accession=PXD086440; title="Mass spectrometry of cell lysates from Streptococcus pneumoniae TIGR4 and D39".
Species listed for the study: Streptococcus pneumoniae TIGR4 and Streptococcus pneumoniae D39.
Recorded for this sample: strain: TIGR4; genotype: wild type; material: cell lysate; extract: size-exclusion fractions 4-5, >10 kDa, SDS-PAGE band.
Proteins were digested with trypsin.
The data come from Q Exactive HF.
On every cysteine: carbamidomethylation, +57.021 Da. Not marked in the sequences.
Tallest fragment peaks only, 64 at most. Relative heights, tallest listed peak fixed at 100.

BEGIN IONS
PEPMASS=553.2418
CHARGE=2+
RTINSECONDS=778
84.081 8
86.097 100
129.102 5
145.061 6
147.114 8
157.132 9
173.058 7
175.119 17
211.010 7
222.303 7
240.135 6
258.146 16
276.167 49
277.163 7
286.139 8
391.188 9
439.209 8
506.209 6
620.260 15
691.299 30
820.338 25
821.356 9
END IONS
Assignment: DGIEANDDTR
How sure: confident, 99%
PTMs: none | Elemental formula: C42H68N14O21 | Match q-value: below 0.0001 | Protein match: Aspartate--tRNA ligase (aspS, Q04I59) | Position in protein: 115-124 | Protein's organism: Streptococcus pneumoniae | Order taken from the database: D1-G2, N6-D7
Peaks accounted for: y1 +R (175.119) | y2 +T (276.167) | y3 +D (391.188) | y5 +ND (620.260) | y6 +A (691.299) | y7 +E (820.338) | b2 +DG (173.058) | b3 +I (286.139) | a2 (145.061) | a3 (258.146) | imm. L/I (86.097)